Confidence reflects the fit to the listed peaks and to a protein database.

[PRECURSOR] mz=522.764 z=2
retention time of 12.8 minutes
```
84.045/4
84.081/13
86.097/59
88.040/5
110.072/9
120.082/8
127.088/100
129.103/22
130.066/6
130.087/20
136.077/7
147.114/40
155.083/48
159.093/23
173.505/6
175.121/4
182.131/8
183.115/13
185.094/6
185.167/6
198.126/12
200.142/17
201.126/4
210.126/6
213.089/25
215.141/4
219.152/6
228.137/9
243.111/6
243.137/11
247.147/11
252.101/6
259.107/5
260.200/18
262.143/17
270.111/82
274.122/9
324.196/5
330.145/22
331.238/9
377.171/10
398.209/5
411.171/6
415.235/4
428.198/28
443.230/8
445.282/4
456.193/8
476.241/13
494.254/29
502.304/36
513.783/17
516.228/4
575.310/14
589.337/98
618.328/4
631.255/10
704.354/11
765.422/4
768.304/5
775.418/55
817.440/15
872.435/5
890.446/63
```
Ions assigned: 147.114 -> y1 +K | 260.200 -> y2 +I | 331.238 -> y3 +A | 445.282 -> y4 +N | 502.304 -> y5 +G | 589.337 -> y6 +S | 775.418 -> y7 +W | 890.446 -> y8 +D | 494.254 -> y9 2+ +P | 155.083 -> b2 +GP | 270.111 -> b3 +D | 456.193 -> b4 +W | 129.103 -> y1-H2O | 130.087 -> y1-NH3 | 872.435 -> y8-H2O | 252.101 -> b3-H2O | 768.304 -> b8-NH3 | 127.088 -> a2 | 428.198 -> a4 | 185.094 -> internal-PD-CO | 213.089 -> internal-PD | 243.111 -> internal-GNA | 259.107 -> internal-SGN | 274.122 -> internal-WS | 330.145 -> internal-SGNA | 84.081 -> Imm-K-NH3 | 86.097 -> Imm-L/I | 88.040 -> Imm-D | 159.093 -> Imm-W
Shortlist:
  GPDWSGNAIK, 99%
Molecular formula: C46H69N13O15 | Share of listed intensity explained: 74%

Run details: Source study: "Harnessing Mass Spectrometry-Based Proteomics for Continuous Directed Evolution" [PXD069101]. The sample under study is from Saccharomyces cerevisiae. Sample details: method: nano C18 LC, Orbitrap Fusion DDA, label-free. For digestion, trypsin was used. Precursors were fragmented using HCD.